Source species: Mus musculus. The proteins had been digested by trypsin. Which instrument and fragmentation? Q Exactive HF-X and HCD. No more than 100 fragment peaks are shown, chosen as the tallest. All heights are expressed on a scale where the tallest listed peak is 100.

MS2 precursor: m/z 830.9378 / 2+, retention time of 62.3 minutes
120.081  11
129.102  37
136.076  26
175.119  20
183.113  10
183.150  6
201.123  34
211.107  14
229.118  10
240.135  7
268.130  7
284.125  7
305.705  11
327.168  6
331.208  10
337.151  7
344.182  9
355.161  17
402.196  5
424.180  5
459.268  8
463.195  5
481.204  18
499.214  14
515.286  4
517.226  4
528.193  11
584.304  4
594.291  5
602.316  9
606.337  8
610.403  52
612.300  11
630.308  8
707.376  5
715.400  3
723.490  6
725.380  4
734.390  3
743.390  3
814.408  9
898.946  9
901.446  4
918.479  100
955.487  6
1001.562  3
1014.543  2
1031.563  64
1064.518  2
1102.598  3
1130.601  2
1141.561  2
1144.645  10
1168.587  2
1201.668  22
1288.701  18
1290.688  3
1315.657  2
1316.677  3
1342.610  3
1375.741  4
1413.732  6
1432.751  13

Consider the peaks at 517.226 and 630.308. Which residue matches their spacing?
Here the gap is 113.082, a match for leucine or isoleucine (L/I) with its residue mass of 113.084.

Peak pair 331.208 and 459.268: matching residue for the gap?
The separation is 128.060, consistent with glutamine (Q) at residue mass 128.059.

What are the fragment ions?
F immonium = 120.081, y1 = 175.119, a2 = 201.123, b2-H2O = 211.107, b2 = 229.118, b3-H2O = 268.130, y3 = 331.208, b4-H2O = 355.161, y4 = 459.268, b6-H2O = 499.214, b6 = 517.226, a7 = 602.316, y5 = 606.337, b7-H2O = 612.300, b7 = 630.308, a8 = 715.400, b8-H2O = 725.380, y6 = 734.390, b8 = 743.390, y8-NH3 = 901.446, y8 = 918.479, y9-NH3 = 1014.543, y9 = 1031.563, y10 = 1144.645, y11 = 1201.668, y12 = 1288.701, y13 = 1375.741, y14 = 1432.751

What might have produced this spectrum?
1) EVGSSGLLSPQFQGVR: high, 99%